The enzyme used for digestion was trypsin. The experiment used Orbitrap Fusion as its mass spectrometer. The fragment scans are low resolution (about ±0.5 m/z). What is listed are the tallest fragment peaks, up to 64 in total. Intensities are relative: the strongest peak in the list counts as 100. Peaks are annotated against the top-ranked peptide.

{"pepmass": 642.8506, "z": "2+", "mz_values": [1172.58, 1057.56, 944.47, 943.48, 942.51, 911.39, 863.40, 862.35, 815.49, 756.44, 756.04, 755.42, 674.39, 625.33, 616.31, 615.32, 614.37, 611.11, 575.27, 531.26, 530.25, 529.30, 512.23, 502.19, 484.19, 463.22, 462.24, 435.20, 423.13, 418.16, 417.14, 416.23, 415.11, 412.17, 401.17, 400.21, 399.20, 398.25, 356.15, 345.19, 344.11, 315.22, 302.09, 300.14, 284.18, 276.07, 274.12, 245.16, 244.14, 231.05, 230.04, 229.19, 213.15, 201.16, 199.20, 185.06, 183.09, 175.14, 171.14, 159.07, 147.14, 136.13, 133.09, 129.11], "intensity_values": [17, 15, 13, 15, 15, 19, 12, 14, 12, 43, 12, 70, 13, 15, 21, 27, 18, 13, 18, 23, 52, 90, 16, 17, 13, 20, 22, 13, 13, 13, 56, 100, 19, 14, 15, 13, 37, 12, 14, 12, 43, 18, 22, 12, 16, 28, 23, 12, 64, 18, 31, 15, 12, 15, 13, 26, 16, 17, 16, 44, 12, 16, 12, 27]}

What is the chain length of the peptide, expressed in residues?
Its length is 11 residues.

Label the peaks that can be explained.
175.14: y1, 416.23: y4, 529.30: y5, 755.42: y7, 229.19: b2, 344.11: b3, 398.25: y4-H2O, 399.20: y4-NH3, 512.23: b4-H2O, 201.16: a2, 502.19: a4, 615.32: a5, 625.33: b5-H2O or y6-NH3, 159.07: immonium W, 400.21: y4-NH3 isotope

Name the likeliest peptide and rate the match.
IDDWLLLPSGR, probability 99%